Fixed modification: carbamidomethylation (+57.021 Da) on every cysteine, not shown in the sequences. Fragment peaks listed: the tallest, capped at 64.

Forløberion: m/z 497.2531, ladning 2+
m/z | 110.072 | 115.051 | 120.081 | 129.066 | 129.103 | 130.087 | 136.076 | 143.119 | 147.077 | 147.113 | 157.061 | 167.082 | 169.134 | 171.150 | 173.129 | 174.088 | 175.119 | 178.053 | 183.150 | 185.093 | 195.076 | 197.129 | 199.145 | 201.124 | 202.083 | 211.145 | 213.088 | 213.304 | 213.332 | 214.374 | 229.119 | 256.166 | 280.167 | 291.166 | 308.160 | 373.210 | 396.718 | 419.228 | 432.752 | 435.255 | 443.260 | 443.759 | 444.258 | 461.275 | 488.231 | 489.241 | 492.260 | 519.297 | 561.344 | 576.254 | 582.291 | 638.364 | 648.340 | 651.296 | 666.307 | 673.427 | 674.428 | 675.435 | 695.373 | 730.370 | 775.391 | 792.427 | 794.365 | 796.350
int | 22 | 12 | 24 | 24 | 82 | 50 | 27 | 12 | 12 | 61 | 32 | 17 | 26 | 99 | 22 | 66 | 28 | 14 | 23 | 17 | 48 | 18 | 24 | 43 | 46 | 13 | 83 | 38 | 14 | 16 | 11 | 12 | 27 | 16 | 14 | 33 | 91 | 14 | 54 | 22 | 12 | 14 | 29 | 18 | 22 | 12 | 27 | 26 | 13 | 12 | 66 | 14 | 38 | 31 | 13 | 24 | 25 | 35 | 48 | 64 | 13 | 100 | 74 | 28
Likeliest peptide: NSPLYQGSK, probability 99%
Monoisotopic mass: 992.4927 Da | Intensity explained: 33% | Backbone bonds with an ion: 6 of 8
Annotated peaks:
y7: 792.427
y7^2: 396.718
y1-H2O: 129.103
y5: 582.291
a2: 174.088
y1: 147.113
y1-NH3: 130.087
y6: 695.373
b2: 202.083
imm Y: 136.076
y3: 291.166
y4: 419.228
y7-NH3: 775.391

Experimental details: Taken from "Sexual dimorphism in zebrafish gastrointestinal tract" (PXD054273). Sample origin: Danio rerio. Conditions of this sample: material: gastrointestinal tract. Digestion: trypsin. The peptide ions were fragmented by HCD; the mass spectrometer was Q Exactive HF.